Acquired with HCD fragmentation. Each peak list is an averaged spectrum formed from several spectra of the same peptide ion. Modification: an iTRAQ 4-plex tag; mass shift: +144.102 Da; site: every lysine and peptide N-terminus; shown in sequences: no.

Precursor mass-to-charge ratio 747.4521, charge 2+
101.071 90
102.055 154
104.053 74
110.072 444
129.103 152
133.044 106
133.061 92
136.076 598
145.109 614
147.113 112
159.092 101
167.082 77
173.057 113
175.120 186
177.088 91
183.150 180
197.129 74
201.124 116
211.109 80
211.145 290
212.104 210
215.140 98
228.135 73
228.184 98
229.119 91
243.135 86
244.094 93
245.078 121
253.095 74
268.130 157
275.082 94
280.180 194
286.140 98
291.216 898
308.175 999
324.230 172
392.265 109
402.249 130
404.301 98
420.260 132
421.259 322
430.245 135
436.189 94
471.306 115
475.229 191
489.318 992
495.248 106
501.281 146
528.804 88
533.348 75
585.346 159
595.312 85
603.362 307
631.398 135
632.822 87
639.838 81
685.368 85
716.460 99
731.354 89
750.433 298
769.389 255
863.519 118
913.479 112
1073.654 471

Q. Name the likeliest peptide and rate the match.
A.
* YIPLIFNPTK - 0.99

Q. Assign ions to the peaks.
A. 136.076 Y immonium; 145.109 whole tag; 183.150 int. IP-CO; 211.145 int. IP; 212.104 int. NP; 280.180 a1; 291.216 y1; 308.175 b1; 324.230 int. IPL; 392.265 y2; 421.259 b2; 471.306 y3-H2O; 489.318 y3; 585.346 y4-H2O; 603.362 y4; 631.398 b4; 750.433 y5; 863.519 y6; 1073.654 y8

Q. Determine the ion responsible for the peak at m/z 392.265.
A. The annotation at m/z 392.265 is y2, which stands for the last 2 residues (TK), charge 1+.

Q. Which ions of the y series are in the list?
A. y1, y2, y3, y4, y5, y6 and y8.

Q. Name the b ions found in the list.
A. b1, b2 and b4.